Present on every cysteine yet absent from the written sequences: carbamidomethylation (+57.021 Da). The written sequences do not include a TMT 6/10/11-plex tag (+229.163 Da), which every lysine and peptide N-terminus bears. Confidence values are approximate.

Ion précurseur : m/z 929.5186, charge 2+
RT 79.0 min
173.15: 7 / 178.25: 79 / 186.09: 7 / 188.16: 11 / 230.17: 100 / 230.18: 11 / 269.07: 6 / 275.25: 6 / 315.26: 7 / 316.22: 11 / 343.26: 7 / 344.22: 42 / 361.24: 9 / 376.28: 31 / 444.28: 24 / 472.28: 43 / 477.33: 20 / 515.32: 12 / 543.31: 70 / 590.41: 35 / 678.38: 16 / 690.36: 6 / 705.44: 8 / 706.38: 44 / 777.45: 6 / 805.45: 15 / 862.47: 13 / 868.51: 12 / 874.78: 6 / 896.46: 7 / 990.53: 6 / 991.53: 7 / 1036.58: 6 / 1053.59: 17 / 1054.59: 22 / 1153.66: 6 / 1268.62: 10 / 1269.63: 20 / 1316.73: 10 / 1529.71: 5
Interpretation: NQAYVGQYDLTK - confident, 99%
PTMs: only the fixed ones
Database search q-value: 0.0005
Neutral mass: 1857.023 Da
Specificity: one end was not made by the enzyme
Order taken from the database: none
Peaks accounted for:
  376.28 y1
  477.33 y2
  590.41 y3
  705.44 y4
  868.51 y5
  1053.59 y7
  344.22 b1
  472.28 b2
  543.31 b3
  706.38 b4
  805.45 b5
  862.47 b6
  990.53 b7
  1268.62 b9
  316.22 a1
  444.28 a2
  515.32 a3
  678.38 a4
  777.45 a5
  186.09 int GQ
  230.17 tag ion
  991.53 b7 M+1
  1054.59 y7 M+1

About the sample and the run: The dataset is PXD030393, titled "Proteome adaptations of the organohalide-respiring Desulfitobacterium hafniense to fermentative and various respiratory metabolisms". Organism(s): Desulfitobacterium hafniense DCB-2. The sample: strain: DCB-2; material: cells; extract: OFF-Gel peptide fraction; fraction: 06. Proteins were cut into peptides with trypsin. MS instrument: Orbitrap Fusion Lumos | fragmentation: HCD.